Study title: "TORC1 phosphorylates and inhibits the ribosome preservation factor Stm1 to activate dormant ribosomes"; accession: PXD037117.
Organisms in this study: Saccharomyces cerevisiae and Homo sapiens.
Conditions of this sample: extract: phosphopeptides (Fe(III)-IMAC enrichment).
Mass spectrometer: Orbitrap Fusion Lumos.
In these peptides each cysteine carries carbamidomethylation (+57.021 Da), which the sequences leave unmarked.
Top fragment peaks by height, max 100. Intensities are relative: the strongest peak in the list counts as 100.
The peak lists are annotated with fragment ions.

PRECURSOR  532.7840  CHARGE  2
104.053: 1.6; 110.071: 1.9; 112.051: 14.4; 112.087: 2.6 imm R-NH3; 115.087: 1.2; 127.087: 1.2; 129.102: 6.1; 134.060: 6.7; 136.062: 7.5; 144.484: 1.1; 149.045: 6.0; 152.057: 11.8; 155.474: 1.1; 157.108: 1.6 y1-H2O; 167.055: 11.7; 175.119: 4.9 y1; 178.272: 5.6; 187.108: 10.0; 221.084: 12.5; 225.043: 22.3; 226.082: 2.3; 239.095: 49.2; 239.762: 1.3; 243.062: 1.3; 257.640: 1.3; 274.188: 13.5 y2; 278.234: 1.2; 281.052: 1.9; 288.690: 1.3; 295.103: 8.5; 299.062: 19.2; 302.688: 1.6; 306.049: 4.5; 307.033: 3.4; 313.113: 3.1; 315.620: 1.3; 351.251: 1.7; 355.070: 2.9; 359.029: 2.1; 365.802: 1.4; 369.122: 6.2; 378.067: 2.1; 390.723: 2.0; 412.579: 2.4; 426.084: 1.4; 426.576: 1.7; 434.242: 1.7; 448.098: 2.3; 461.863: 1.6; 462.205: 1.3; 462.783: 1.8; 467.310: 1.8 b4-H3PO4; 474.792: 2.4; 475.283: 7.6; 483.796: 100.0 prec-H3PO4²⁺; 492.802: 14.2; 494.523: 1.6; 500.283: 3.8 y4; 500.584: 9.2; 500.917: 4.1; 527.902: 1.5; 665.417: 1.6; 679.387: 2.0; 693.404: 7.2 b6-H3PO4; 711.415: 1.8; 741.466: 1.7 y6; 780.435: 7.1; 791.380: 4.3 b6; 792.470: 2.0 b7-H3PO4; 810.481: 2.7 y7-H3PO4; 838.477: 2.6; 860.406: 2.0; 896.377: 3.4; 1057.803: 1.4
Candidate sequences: {"RS[Phospho]LKPEVR": 0.99}
Modifications: phosphorylation on S2; Formula: C42H78N15O15P; Mass error: -0.5 ppm